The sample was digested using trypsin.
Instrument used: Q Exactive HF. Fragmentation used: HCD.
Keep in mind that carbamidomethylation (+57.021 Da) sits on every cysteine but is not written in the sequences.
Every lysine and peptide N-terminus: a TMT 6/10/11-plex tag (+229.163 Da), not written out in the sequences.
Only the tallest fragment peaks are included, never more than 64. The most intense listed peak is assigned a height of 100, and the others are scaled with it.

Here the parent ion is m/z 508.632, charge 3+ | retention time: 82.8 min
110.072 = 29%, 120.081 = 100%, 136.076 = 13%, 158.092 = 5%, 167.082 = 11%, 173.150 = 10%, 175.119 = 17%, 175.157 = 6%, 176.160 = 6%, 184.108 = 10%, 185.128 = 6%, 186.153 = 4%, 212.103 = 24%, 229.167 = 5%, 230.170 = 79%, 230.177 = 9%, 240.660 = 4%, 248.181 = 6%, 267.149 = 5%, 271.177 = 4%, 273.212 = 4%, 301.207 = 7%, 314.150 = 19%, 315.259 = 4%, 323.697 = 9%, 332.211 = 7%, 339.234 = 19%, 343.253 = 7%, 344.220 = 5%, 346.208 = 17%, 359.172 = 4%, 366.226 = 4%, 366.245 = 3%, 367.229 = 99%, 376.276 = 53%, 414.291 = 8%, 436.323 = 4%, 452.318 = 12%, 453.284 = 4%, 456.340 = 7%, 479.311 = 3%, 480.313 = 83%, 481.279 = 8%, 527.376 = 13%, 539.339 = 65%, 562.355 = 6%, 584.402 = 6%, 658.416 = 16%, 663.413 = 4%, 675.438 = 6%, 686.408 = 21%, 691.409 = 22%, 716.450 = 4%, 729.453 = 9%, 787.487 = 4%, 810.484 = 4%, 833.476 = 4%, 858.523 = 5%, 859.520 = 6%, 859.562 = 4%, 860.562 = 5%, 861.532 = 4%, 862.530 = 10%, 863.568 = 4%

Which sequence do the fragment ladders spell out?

The precursor m/z of 508.632 at charge 3+ translates to a neutral mass of 1522.874 Da.

y fragments, read from the C-terminus, starting with one water and one proton (19.018):
y1 376.276: +357.258 = K(+229.16)
y2 539.339: +163.063 = Y
y3 686.408: +147.069 = F
y4 833.476: +147.068 = F
The gap from the last y ion to the whole peptide (MH+) is 690.41, which corresponds to a gap, left open

Beginning at a proton (1.007), read the b ions from the N-terminus:
b1 367.229: +366.222 = H with the terminal +229.16
b2 480.313: +113.084 = L/I
b4 691.409: +211.096 = maybe N + P; order not shown

The steps fix HL{211.096}FFYK, where a mass stands for residues that they leave open. L stands for leucine or isoleucine, which have the same mass.

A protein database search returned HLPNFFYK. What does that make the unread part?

- PN: calculated 211.096, observed 211.096
Peptide mass: 1522.870 Da (calculated).

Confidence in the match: high, 99%
Marked peaks: Imm-H = 110.072, Imm-F = 120.081, Imm-Y = 136.076, int(PN-28) = 184.108, int(PN) = 212.103, tag ion = 230.170, b2^2 = 240.660, a1 = 339.234, b4^2 = 346.208, int(PNF) = 359.172, b1 = 367.229, y1 = 376.276, a2 = 452.318, b2 = 480.313, y2 = 539.339, a4 = 663.413, y3 = 686.408, b4 = 691.409, y4 = 833.476